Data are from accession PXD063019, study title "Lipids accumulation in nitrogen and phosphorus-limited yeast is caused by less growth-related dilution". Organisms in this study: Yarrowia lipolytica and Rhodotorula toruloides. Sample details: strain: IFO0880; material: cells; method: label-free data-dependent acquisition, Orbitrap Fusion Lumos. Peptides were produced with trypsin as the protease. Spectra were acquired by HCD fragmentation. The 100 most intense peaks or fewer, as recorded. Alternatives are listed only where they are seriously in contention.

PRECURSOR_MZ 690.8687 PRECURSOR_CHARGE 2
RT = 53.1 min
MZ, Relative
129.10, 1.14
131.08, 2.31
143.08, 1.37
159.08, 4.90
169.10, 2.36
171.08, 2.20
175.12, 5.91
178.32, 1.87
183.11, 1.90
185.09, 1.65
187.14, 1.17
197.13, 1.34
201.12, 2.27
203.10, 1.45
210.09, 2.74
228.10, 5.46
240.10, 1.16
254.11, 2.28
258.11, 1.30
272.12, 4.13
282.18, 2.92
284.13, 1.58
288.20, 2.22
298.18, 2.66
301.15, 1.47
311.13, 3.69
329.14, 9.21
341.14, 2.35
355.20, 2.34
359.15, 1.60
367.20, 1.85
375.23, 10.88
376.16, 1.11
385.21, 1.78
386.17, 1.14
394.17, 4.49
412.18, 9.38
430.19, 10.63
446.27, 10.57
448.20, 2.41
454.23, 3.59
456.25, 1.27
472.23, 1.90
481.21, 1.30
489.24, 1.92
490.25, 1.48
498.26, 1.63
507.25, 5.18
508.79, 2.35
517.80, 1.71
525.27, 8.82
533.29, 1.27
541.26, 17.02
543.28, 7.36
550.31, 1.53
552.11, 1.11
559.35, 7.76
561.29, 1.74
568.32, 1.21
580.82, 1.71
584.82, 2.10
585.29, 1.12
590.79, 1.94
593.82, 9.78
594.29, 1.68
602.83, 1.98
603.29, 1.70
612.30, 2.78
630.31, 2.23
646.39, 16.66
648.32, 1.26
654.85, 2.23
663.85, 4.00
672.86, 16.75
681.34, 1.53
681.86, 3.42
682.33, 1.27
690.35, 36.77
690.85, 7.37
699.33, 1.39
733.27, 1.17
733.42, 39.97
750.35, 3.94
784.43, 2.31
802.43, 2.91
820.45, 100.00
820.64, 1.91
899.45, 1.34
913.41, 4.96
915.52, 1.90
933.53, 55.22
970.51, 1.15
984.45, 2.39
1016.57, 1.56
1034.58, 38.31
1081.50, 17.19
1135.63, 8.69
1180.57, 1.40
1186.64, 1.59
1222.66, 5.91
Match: ASSTTLSSSLASIR, probability 99%
Mods: none; Molecular formula: C56H101N17O23; Theoretical neutral mass: 1379.7256 Da; Precursor mass error: -2.0 ppm; Matched intensity: 61%; Cleavages seen: 12 of 13; Species: Rhodotorula toruloides; Measured neutral mass: 1379.723 Da
Identified fragments:
m/z 820.45: y8
m/z 933.53: y9
m/z 733.42: y7
m/z 1034.58: y10
m/z 646.39: y6
m/z 375.23: y3
m/z 430.19: b5-H2O
m/z 446.27: y4
m/z 329.14: b4-H2O
m/z 1135.63: y11
m/z 559.35: y5
m/z 543.28: b6-H2O
m/z 175.12: y1
m/z 1222.66: y12
m/z 228.10: b3-H2O
m/z 159.08: b2
m/z 681.86: p-H2O++
m/z 802.43: y8-H2O
m/z 448.20: b5
m/z 508.79: y10-H2O++
m/z 131.08: a2
m/z 201.12: internal LS
m/z 630.31: b7-H2O
m/z 288.20: y2
m/z 602.83: y12-H2O++
m/z 915.52: y9-H2O
m/z 183.11: internal LS-H2O
m/z 561.29: b6
m/z 517.80: y10++
m/z 185.09: internal TT-H2O
m/z 1016.57: y10-H2O
m/z 203.10: internal TT
m/z 648.32: b7
m/z 568.32: y11++